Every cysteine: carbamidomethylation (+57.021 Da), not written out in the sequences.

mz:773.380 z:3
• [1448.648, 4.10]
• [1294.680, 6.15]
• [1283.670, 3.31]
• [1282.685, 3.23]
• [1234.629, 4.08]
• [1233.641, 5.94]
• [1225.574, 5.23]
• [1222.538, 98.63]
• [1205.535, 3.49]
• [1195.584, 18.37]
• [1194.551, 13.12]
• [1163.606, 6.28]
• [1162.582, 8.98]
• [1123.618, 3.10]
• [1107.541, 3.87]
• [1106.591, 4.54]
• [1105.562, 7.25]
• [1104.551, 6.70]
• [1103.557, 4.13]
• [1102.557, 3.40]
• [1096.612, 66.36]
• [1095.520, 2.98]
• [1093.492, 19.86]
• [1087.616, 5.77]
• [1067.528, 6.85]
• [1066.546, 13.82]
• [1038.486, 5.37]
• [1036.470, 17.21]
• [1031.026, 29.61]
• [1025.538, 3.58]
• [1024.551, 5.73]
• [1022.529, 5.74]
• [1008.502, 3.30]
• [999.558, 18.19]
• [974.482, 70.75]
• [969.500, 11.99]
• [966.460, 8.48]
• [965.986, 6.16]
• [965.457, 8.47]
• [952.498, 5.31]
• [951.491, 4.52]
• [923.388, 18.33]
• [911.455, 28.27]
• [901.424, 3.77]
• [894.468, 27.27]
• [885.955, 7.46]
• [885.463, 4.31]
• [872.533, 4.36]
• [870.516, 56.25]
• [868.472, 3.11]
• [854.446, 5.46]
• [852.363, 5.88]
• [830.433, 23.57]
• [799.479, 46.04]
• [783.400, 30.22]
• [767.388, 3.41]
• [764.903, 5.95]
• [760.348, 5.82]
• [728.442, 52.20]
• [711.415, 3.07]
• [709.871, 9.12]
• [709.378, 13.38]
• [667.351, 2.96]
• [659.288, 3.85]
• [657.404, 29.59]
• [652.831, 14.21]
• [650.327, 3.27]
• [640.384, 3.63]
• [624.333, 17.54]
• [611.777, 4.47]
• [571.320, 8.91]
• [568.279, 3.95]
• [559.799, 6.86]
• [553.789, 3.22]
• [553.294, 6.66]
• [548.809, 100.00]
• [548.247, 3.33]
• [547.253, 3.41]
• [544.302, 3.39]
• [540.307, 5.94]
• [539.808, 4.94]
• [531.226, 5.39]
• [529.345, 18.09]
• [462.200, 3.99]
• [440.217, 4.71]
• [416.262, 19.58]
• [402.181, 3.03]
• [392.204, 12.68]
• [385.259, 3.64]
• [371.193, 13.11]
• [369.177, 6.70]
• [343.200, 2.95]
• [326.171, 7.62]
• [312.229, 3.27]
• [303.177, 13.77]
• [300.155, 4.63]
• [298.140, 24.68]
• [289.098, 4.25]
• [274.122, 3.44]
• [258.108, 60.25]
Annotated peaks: y(2) 303.18, y(3) 416.26, y(4) 529.35, y(5) 657.40, y(6) 728.44, y(7) 799.48, y(8) 870.52, y(9) 999.56, y(10) 1096.61, y(10) 2+ 548.81, y(12) 1282.69, y(15) 2+ 830.43, y(16) 2+ 894.47, y(17) 2+ 974.48, y(18) 2+ 1031.03, y(19) 2+ 1066.55, b(3) 258.11, b(4) 371.19, b(5) 531.23, b(6) 659.29, b(8) 923.39, b(9) 1036.47, b(10) 1093.49, b(11) 1222.54, y(5)-NH3 640.38, y(6)-NH3 711.42, y(10)-H2O 2+ 539.81, y(16)-H2O 2+ 885.46, y(16)-NH3 2+ 885.96, a(4) 343.20, a(11) 1194.55, precursor-H2O 3+ 767.39, int LC 274.12, int CQ 289.10, int PEA 298.14, int LGE 300.16, int PEAA 369.18, int LCQ 402.18, int PEAAA 440.22, y(10)-H2O 2+ M+1 540.31
Assignment: DAALCQLELGEPEAAAQLLQR + a sodium ion in place of a proton (+21.982 Da) (site open)
Est. probability: 90%
Source protein: Tetratricopeptide repeat protein (MXAN_3218, Q1D7F6)

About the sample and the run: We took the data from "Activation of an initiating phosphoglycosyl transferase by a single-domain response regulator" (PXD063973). Taxon: Myxococcus xanthus DK 1622. Protease used: trypsin. The instrument was Orbitrap Exploris 480, and the fragmentation method was HCD.